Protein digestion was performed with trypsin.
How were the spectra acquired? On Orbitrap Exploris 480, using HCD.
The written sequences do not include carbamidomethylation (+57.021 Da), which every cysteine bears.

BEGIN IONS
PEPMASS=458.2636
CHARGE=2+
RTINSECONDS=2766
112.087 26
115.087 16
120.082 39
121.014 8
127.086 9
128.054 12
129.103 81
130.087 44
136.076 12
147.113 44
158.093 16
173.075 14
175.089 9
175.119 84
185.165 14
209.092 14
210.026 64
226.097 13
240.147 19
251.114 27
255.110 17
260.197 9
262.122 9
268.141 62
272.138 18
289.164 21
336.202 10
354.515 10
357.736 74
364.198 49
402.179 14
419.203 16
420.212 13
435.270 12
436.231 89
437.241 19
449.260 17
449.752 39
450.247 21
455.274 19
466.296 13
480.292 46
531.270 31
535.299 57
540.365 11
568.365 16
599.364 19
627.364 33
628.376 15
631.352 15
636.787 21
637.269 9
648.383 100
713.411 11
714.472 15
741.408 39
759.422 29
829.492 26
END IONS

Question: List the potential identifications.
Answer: [-17.0265]-QRLVFNR
Chance of being right: 99%

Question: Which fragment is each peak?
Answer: {"R-NH3 immonium": 112.087, "F immonium": 120.082, "y1-NH3": 158.093, "y1": 175.119, "a2": 240.147, "b2-NH3": 251.114, "internal FN": 262.122, "b2": 268.141, "y2-NH3": 272.138, "y2": 289.164, "b3-NH3": 364.198, "y3-NH3": 419.203, "y3": 436.231, "precursor-H2O²⁺": 449.260, "precursor-NH3²⁺": 449.752, "b4": 480.292, "y4": 535.299, "a5": 599.364, "b5": 627.364, "y5-NH3": 631.352, "y5": 648.383, "a6": 713.411, "b6": 741.408}